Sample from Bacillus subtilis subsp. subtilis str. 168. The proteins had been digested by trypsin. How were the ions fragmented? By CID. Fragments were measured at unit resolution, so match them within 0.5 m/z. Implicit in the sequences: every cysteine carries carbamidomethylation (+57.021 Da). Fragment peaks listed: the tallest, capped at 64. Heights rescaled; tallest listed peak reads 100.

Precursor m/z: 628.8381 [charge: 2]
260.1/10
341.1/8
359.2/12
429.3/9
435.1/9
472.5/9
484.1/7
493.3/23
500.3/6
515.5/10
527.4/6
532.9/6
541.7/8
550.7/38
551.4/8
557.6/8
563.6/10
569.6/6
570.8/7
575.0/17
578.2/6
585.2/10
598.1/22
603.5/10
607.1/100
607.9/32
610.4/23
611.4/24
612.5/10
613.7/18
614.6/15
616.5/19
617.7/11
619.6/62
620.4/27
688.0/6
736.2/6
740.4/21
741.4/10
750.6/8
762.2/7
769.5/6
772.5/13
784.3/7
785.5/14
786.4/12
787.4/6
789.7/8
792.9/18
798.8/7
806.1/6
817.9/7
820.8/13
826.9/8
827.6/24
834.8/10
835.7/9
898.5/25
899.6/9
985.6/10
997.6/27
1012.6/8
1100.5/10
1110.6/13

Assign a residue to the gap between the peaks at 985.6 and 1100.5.
Spacing 114.9 -> aspartate (D), residue mass 115.0.

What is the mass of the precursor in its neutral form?
The calculation (m/z − 1.00728) × 2 returns 1255.662 Da.

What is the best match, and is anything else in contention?
(+43.01)-IDSASHMIVLK
Estimated confidence: high, 85%
Next best: none close

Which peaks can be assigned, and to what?
260.1 y2 | 341.1 b3-H2O | 359.2 b3 or y3 | 472.5 y4 | 493.3 y9++ | 550.7 y10++ | 603.5 y5 | 619.6 precursor-H2O++ | 740.4 y6 | 741.4 y6 iso1 | 785.5 b7 | 827.6 y7 | 898.5 y8 or b8 | 985.6 y9 | 997.6 b9 | 1100.5 y10 | 1110.6 b10

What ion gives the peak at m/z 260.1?
The ion observed at m/z 260.1 is y2. It represents the last 2 residues (LK), charge 1+.

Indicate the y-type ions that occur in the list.
y2, y4, y5, y6, y7, y9 and y10.

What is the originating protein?
Arginine repressor (argR, P17893), residues 87 to 97.